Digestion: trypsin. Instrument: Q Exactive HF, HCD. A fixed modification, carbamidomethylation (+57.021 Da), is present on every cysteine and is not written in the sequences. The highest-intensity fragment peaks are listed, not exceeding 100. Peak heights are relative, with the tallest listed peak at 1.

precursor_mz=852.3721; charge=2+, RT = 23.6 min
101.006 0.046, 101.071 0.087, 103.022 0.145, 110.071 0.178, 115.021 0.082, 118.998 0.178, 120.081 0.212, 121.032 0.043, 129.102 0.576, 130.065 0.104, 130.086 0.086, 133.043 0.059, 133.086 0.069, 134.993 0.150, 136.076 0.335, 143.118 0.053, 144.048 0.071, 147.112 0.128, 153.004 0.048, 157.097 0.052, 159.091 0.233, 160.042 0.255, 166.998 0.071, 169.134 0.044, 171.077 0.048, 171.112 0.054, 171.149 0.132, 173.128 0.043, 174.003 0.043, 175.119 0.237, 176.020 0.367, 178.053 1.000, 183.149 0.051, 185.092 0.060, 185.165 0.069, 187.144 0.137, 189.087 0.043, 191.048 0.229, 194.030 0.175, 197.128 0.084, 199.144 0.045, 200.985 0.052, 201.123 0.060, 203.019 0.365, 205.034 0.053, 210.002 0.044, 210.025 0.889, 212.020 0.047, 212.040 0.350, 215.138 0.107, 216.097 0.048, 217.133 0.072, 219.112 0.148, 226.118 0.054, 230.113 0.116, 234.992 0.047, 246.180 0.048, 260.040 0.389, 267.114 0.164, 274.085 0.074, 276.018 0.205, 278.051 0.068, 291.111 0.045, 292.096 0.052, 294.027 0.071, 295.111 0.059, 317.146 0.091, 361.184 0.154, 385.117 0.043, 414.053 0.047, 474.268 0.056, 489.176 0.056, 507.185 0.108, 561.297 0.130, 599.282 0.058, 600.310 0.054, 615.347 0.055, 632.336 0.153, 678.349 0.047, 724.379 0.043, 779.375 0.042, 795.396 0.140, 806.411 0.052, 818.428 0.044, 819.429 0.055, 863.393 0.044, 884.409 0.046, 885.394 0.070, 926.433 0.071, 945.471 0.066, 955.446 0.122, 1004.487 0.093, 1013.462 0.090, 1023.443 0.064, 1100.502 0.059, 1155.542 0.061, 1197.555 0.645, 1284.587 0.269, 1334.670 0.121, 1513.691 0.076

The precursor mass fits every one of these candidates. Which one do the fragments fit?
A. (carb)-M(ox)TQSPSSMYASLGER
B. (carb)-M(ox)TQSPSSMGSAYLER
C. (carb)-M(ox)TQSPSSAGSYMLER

A - (carb)-M(ox)TQSPSSMYASLGER. Matched b and y ions stand at 16 for A, 12 for B and 11 for C.

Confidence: probable
Peak identities: y1 175.119 | y3 361.184 | y4 474.268 | y5 561.297 | y6 632.336 | y7 795.396 | y8 926.433 | y9 1013.462 | y10 1100.502 | y11 1197.555 | y11^2 599.282 | y12 1284.587 | y14 1513.691 | b1 191.048 | b2 292.096 | b4 507.185 | b2-H2O 274.085 | b4-H2O 489.176 | internal TQS 317.146 | imm Q 101.071 | imm Y 136.076